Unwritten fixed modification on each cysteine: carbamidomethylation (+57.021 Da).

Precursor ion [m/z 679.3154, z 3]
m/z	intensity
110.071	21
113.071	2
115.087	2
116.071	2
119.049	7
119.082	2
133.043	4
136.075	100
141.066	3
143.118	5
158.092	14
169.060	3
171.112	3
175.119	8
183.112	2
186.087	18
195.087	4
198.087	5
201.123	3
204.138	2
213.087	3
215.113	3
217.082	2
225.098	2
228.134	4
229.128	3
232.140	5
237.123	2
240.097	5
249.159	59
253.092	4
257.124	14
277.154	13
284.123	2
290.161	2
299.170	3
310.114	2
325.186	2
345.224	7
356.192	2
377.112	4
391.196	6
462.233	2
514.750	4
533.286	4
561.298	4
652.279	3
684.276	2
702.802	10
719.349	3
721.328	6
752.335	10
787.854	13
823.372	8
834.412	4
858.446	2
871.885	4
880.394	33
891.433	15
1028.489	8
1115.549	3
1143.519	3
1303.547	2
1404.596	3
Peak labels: y(1) +R 175.119 | y(2) +G 232.140 | y(3) +I 345.224 | y(5) +SE 561.298 | y(6) +C 721.328 | y(7) +L 834.412 | y(8) +G 891.433 | y(9) +H 1028.489 | y(9)++ 514.750 | y(10) +D 1143.519 | y(11) +C 1303.547 | y(11)++ 652.279 | y(12) +T 1404.596 | y(12)++ 702.802 | y(13)++ +V 752.335 | y(14)++ +A 787.854 | y(15)++ +A 823.372 | y(16)++ +N 880.394 | b(2) +YI 277.154 | b(3) +N 391.196 | b(4) +A 462.233 | y(1)-NH3 158.092 | y(2)-NH3 215.113 | y(16)-NH3++ 871.885 | a(2) 249.159 | internal-AV-CO 143.118 | internal-AV 171.112 | internal-VT-H2O 183.112 | internal-NA 186.087 | internal-HG 195.087 | internal-VT 201.123 | internal-SE 217.082 | internal-DH-CO 225.098 | internal-IN 228.134 | internal-DH 253.092 | internal-NAA 257.124 | internal-INA 299.170 | internal-DHG 310.114 | internal-NAAV 356.192 | internal-TCD 377.112 | imm H 110.071 | imm C(cam) 133.043 | imm Y 136.075
Assignment: YINAAVTCDHGLCSEIGR
Match probability: 99%
Calculated mass: 2034.9251 Da | Precursor mass error: -0.4 ppm | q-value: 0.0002

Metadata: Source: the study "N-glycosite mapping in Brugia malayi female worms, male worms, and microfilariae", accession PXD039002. Sample organism: Brugia malayi. Conditions of this sample: material: microfilariae; time: microfilariae; treatment: PNGase F deglycosylation in 18O water; extract: total tryptic peptides (no enrichment). Cleaved with trypsin. Measured on Q Exactive (HCD).